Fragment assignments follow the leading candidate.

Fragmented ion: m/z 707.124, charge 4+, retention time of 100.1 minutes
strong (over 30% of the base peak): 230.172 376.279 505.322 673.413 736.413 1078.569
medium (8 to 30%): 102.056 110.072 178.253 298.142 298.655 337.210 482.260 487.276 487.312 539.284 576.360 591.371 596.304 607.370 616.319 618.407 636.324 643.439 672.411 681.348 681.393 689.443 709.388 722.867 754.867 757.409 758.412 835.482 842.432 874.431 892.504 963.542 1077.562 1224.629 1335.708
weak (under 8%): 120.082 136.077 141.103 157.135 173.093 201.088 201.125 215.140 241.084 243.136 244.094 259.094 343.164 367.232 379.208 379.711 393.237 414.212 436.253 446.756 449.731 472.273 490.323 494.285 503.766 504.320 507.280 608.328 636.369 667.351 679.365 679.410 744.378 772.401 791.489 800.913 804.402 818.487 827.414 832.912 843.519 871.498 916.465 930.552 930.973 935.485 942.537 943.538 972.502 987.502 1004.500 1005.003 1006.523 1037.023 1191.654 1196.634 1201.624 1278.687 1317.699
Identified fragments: imm. E = 102.056, imm. H = 110.072, imm. F = 120.082, intact tag = 230.172, internal-PEA = 298.142, b3^2 = 298.655, internal-DNL = 343.164, b1 = 367.232, y1 = 376.279, b2 = 482.260, y2-H2O = 487.312, b7^2 = 503.766, y2 = 505.322, b8^2 = 539.284, b3 = 596.304, y3 = 618.407, b10^2 = 681.348, a4 = 681.393, y4 = 689.443, b4 = 709.388, b11^2 = 754.867, b12^2 = 804.402, y5 = 818.487, b13^2 = 832.912, b14-H2O^2 = 874.431, b15-H2O^2 = 930.973, b6 = 935.485, b16^2 = 1004.500, b16^2 iso1 = 1005.003, b7 = 1006.523, b8 = 1077.562, a9 = 1196.634, b9 = 1224.629
Assignment: (+229.16)-HDNLPEAAFHM(+15.99)VGTIEEAIEK(+229.16) (99%)
Chemical formula: C119[13C]8H199N29[15N]2O39S; Bond coverage: 17 of 20; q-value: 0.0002
Apparently also in the isolation window: (+229.16)-YTLEVGADISGIPAEK(+229.16)/3 at m/z 707.74, with b2 = 494.285, y3 = 576.360, b3 = 607.370, y4 = 673.413, b4 = 736.413, b5 = 835.482, y6 = 843.519, b6 = 892.504, y7 = 930.552, b7 = 963.542, b8 = 1078.569, b9 = 1191.654, b10 = 1278.687, b11 = 1335.708

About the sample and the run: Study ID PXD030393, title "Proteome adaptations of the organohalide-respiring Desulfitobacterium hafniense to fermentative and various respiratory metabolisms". The sample analysed here came from Desulfitobacterium hafniense DCB-2. Experimental condition: strain: DCB-2; material: cells; extract: OFF-Gel peptide fraction; fraction: 01. Digestion: trypsin. The mass spectrometer used was Orbitrap Fusion Lumos, with HCD as the fragmentation method.